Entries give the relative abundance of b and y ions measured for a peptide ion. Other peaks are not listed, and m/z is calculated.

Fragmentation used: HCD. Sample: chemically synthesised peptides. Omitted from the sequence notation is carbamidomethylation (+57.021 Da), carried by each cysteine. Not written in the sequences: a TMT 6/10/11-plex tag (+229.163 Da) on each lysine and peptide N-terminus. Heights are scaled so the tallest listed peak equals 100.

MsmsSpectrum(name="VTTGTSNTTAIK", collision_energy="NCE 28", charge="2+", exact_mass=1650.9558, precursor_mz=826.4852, ions=[
    (376.276,100,"y1"),
    (329.239,89,"b1"),
    (489.360,32,"y2"),
    (430.286,30,"b2"),
    (531.334,25,"b3"),
    (1323.732,21,"y11"),
    (560.397,20,"y3"),
    (661.445,20,"y4"),
    (1276.695,18,"b11"),
    (689.403,15,"b5"),
    (890.478,15,"b7"),
    (762.492,12,"y5"),
    (1163.611,11,"b10"),
    (588.355,10,"b4"),
    (876.535,10,"y6"),
    (963.567,10,"y7"),
    (776.435,9,"b6"),
    (991.526,9,"b8"),
    (1092.573,9,"b9"),
    (1121.636,8,"y9")
])

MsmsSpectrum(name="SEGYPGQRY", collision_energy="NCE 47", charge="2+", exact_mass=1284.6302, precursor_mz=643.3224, ions=[
    (503.266,100,"b3"),
    (666.330,74,"b4"),
    (446.245,43,"b2"),
    (620.315,29,"y5"),
    (317.202,21,"b1"),
    (840.400,16,"y7"),
    (820.404,13,"b6"),
    (969.442,8,"y8"),
    (182.081,7,"y1"),
    (338.182,7,"y2"),
    (763.382,5,"b5"),
    (783.378,4,"y6"),
    (523.262,3,"y4"),
    (466.241,2,"y3"),
    (552.785,2,"b8++")
])

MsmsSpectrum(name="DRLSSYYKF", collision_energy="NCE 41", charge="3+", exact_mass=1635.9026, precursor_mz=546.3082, ions=[
    (523.344,100,"y2"),
    (686.407,81,"y3"),
    (251.153,40,"b2++"),
    (1114.573,36,"b7"),
    (951.510,29,"b6"),
    (849.471,28,"y4"),
    (936.503,25,"y5"),
    (345.197,23,"b1"),
    (646.864,23,"y8++"),
    (557.790,18,"b7++"),
    (166.086,16,"y1"),
    (1023.535,15,"y6"),
    (476.258,13,"b6++"),
    (394.727,12,"b5++"),
    (501.298,11,"b2"),
    (788.446,11,"b5"),
    (351.211,8,"b4++"),
    (425.239,4,"y4++")
])

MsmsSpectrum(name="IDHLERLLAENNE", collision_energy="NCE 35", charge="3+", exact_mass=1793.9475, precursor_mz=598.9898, ions=[
    (458.281,100,"b2"),
    (710.411,88,"b10++"),
    (610.372,66,"b8++"),
    (767.433,64,"b11++"),
    (645.890,56,"b9++"),
    (595.340,41,"b3"),
    (148.060,36,"y1"),
    (497.288,34,"b6++"),
    (298.174,32,"b3++"),
    (553.830,31,"b7++"),
    (343.254,22,"b1"),
    (262.103,16,"y2"),
    (824.454,14,"b12++"),
    (354.716,10,"b4++"),
    (837.467,6,"b5"),
    (419.237,5,"b5++"),
    (708.424,4,"b4")
])

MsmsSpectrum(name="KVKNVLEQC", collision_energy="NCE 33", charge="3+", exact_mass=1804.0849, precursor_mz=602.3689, ions=[
    (179.048,100,"y1"),
    (750.000,69,"b7++"),
    (685.479,44,"b6++"),
    (628.937,38,"b5++"),
    (579.402,23,"b4++"),
    (814.029,23,"b8++"),
    (307.107,15,"y2"),
    (294.218,10,"b1++"),
    (522.381,10,"b3++"),
    (686.497,7,"b2"),
    (343.752,5,"b2++"),
    (436.150,2,"y3")
])

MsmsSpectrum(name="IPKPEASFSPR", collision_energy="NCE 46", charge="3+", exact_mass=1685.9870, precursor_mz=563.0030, ions=[
    (890.437,100,"y8"),
    (343.254,97,"b1"),
    (664.341,63,"y6"),
    (672.877,61,"y10++"),
    (175.119,45,"y1"),
    (272.172,41,"y2"),
    (399.286,32,"b3++"),
    (512.334,32,"b5++"),
    (591.368,26,"b7++"),
    (547.852,22,"b6++"),
    (593.304,14,"y5"),
    (793.384,14,"y7"),
    (359.204,13,"y3"),
    (624.351,12,"y9++"),
    (506.272,10,"y4"),
    (1344.747,6,"y10"),
    (664.903,4,"b8++"),
    (440.307,3,"b2"),
    (1247.695,3,"y9"),
    (797.565,2,"b3")
])

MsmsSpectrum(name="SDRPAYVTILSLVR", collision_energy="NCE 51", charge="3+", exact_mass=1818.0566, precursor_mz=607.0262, ions=[
    (175.119,100,"y1"),
    (432.229,55,"b2"),
    (560.303,43,"b8++"),
    (460.245,24,"b6++"),
    (317.202,17,"b1"),
    (587.388,17,"y5"),
    (509.780,16,"b7++"),
    (474.303,14,"y4"),
    (801.519,13,"y7"),
    (616.845,12,"b9++"),
    (274.187,11,"y2"),
    (700.472,10,"y6"),
    (919.484,9,"b6"),
    (1119.600,9,"b8"),
    (294.669,8,"b3++"),
    (378.714,7,"b5++"),
    (387.271,6,"y3"),
    (588.330,6,"b3"),
    (900.588,6,"y8"),
    (1232.684,5,"b9"),
    (1018.552,4,"b7"),
    (1063.651,4,"y9"),
    (756.420,3,"b5"),
    (773.446,3,"b12++"),
    (1134.688,3,"y10"),
    (673.388,2,"b10++")
])